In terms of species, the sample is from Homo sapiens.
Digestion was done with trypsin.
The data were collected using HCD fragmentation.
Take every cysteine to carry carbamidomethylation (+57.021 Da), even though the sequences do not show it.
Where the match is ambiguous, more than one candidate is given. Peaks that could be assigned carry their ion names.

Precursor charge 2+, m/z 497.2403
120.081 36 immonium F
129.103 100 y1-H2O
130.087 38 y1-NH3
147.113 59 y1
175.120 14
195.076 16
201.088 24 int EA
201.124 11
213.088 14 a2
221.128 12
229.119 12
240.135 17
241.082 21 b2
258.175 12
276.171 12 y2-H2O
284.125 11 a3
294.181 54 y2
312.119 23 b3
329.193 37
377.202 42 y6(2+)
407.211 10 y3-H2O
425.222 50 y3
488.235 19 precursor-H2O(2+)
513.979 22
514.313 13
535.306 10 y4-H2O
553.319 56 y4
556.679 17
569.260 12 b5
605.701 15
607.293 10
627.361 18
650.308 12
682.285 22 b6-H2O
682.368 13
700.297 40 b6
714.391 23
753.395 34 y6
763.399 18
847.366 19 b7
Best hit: [Gln->pyro-Glu]-QEAEKMFK
Match confidence: 99%
Mods: cyclisation to pyroglutamate on the N-terminus; Precursor error: +2.3 ppm; Share of listed intensity explained: 71%; Backbone bonds with an ion: 6 of 7; Protein match: U2 small nuclear ribonucleoprotein A' (SNRPA1, P09661); Protein's organism: Homo sapiens; Residues whose order the peaks leave open: Q1-E2